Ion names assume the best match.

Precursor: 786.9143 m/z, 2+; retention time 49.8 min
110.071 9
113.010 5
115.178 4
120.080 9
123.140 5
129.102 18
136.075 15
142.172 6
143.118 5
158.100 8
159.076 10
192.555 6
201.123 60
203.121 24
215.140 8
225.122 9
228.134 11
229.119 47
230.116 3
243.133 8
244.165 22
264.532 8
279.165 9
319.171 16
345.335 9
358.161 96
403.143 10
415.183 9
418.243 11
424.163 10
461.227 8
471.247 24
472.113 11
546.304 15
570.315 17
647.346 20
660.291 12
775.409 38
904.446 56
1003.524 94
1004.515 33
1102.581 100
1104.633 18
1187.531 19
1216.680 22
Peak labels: no ion series assigned
Proposed sequence: no peptide assigned
Precursor neutral mass: 1571.814 Da

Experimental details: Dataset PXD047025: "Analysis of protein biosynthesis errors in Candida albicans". The sample was obtained from Candida albicans. Experimental condition: strain: T0; genotype: wild type; material: cells; medium: YPD; time: exponential phase (OD 1.0-1.5). The proteins were cleaved with trypsin. The mass spectrometer used for acquisition was Q Exactive.